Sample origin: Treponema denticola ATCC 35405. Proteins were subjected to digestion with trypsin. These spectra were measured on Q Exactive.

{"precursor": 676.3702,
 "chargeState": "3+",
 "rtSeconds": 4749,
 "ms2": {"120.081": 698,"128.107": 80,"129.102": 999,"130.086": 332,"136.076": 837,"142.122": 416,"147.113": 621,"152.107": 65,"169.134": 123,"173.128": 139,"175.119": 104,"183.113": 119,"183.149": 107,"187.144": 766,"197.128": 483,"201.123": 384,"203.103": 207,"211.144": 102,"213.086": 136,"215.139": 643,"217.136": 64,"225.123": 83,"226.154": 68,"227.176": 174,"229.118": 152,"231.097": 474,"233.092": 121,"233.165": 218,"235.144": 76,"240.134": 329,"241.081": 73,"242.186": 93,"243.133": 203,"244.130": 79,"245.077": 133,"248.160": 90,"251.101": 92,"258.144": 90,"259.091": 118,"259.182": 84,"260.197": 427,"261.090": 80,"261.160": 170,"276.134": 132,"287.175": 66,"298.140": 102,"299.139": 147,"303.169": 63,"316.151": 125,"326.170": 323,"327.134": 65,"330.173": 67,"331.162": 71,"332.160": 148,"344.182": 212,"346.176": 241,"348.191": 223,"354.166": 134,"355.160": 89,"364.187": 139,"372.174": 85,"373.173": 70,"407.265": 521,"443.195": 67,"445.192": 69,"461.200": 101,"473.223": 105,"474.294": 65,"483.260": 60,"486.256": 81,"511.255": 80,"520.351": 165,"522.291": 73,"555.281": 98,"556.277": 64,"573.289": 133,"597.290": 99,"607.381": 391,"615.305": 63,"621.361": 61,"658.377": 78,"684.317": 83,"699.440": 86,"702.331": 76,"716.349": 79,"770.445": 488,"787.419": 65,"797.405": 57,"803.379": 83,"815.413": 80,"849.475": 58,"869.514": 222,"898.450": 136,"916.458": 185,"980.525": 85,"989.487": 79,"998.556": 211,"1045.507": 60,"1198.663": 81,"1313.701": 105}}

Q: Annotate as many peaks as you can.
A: 147.113 = y1 +K, 260.197 = y2 +L, 407.265 = y3 +F, 520.351 = y4 +L, 607.381 = y5 +S, 770.445 = y6 +Y, 869.514 = y7 +V, 998.556 = y8 +E, 1198.663 = y10 +SI, 1313.701 = y11 +D, 215.139 = b2 +IT, 344.182 = b3 +E, 916.458 = b8, 129.102 = y1-H2O, 130.086 = y1-NH3, 242.186 = y2-H2O, 197.128 = b2-H2O, 326.170 = b3-H2O, 898.450 = b8-H2O, 187.144 = a2, 173.128 = internal SI-CO, 183.113 = internal SI-H2O, 201.123 = internal SI, 203.103 = internal TE-CO, 213.086 = internal TE-H2O, 225.123 = internal EL-H2O, 229.118 = internal EV, 231.097 = internal TE, 233.092 = internal YS-H2O, 233.165 = internal LF-CO, 240.134 = internal EK-H2O, 243.133 = internal EL, 244.130 = internal KD, 251.101 = internal YS, 258.144 = internal EK, 261.160 = internal LF, 298.140 = internal DSI-H2O, 316.151 = internal DSI, 331.162 = internal KDS, 346.176 = internal YSL-H2O, 348.191 = internal SLF, 354.166 = internal ELE-H2O, 355.160 = internal EKD-H2O, 364.187 = internal YSL, 372.174 = internal ELE, 373.173 = internal EKD, 445.192 = internal DSIE, 473.223 = internal TELE, 486.256 = internal LEKD, 511.255 = internal YSLF, 120.081 = imm. F, 136.076 = imm. Y

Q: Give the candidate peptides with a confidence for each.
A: ITELEKDSIEVYSLFLK
Conf.: high, 99%

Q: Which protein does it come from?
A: ABC transporter, permease protein, putative (TDE_1850, Q73LL2), residues 214 to 230.

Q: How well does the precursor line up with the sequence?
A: Against the calculated m/z of 676.3698, the error is +0.7 ppm.

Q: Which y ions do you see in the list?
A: y1, y2, y3, y4, y5, y6, y7, y8, y10 and y11.